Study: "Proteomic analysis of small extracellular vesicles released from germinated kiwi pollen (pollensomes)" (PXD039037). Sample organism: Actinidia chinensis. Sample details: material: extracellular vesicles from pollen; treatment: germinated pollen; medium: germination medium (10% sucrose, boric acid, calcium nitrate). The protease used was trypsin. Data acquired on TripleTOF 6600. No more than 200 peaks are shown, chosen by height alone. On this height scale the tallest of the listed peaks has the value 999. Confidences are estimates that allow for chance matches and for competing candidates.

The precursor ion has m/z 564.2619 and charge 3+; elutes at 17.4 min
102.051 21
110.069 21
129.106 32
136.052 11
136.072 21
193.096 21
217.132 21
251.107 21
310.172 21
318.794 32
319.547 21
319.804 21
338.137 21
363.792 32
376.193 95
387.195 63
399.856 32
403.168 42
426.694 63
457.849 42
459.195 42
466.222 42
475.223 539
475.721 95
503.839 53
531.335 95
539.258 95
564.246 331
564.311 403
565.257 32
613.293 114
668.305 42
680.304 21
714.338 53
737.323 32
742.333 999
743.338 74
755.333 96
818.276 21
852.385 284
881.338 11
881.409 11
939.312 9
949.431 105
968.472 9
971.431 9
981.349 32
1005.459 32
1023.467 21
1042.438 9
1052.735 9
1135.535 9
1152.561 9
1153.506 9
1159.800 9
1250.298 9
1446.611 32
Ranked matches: {"RTEPEEPPSEYGSGR": "very high"}
Modified residues: none; Monoisotopic mass: 1689.7594 Da; Precursor mass error: +2.6 ppm; Cleavages seen: 8 of 14; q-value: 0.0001; Taxon: Actinidia chinensis; Measured neutral mass: 1689.764 Da; Stretches of unproven order: R1-E3, P4-E5, G12-R15
Fragment ions: 376.193 is y4, 387.195 is b3, 426.694 is y8++, 466.222 is y9-H2O++, 475.223 is y9++, 475.721 is y9++ 13C, 539.258 is y5, 613.293 is b5, 668.305 is y6, 714.338 is a6, 737.323 is y7-H2O, 742.333 is b6, 743.338 is b6 13C, 755.333 is y7, 852.385 is y8, 949.431 is y9, 1005.459 is b9-H2O, 1023.467 is b9